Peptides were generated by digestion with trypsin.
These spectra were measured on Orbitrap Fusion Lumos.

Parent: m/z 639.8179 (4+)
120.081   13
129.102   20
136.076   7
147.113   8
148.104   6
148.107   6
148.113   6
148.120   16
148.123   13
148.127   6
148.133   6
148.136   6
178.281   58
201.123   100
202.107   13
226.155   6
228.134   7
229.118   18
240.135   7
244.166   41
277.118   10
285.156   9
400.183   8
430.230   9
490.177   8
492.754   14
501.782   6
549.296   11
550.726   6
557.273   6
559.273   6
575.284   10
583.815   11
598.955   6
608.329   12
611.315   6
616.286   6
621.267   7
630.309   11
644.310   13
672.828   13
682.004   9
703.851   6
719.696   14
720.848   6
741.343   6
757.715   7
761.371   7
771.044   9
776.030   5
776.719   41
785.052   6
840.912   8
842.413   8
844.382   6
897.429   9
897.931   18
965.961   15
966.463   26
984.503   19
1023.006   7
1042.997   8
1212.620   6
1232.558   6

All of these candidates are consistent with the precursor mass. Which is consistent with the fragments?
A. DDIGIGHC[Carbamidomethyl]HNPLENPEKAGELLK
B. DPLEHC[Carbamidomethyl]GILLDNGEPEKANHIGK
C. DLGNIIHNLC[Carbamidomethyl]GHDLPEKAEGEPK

Candidate C: DLGNIIHNLC[Carbamidomethyl]GHDLPEKAEGEPK. Matched b and y ions by option: 1 for A, 2 for B and 21 for C.

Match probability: 0.99
Explained peaks: 129.102 y1-H2O, 147.113 y1, 201.123 a2, 226.155 y2-H2O, 228.134 int(NI), 229.118 b2, 244.166 y2, 285.156 int(LGN), 400.183 b4, 430.230 y4, 492.754 y9++, 549.296 y10++, 557.273 b15+++, 559.273 y5, 630.309 y6, 644.310 y17+++, 672.828 b12++, 682.004 y18+++, 703.851 y13++, 719.696 y19+++, 757.715 y20+++, 776.719 y21+++, 897.429 y16++, 897.931 y16++ isotope, 965.961 y17++, 966.463 y17++ isotope, 984.503 y9, 1212.620 y11